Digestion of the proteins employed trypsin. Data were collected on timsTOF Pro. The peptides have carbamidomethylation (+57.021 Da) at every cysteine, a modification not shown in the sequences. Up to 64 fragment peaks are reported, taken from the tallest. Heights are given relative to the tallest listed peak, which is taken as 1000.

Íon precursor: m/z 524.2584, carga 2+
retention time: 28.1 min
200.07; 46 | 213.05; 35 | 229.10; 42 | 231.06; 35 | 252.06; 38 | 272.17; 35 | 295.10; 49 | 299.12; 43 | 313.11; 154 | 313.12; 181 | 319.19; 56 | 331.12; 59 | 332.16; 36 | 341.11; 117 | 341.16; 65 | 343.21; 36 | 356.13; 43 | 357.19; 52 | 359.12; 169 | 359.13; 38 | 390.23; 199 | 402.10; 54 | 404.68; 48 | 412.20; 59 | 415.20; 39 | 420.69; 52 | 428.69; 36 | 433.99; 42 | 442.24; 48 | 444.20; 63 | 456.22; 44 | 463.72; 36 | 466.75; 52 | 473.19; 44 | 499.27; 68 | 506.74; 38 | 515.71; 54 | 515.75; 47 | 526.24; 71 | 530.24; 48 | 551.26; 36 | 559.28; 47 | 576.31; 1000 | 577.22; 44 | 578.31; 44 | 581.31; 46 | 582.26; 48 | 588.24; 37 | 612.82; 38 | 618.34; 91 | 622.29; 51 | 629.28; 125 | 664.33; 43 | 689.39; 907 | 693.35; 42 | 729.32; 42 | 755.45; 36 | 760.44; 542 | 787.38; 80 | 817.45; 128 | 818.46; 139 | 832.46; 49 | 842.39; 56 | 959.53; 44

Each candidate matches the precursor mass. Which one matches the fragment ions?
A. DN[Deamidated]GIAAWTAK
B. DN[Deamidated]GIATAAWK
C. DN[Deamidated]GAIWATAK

The answer is C. Compare the matched b and y ions: 7 for A, 5 for B and 10 for C.

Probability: 0.98
Peak assignments: 213.05 b2-H2O | 231.06 b2 | 319.19 y3 | 331.12 a4 | 341.11 b4-H2O | 359.12 b4 | 390.23 y4 | 442.24 int. AIWA | 466.75 y9²⁺ | 515.75 prec-NH3²⁺ | 559.28 y5-NH3 | 576.31 y5 | 689.39 y6 | 729.32 b7 | 760.44 y7 | 817.45 y8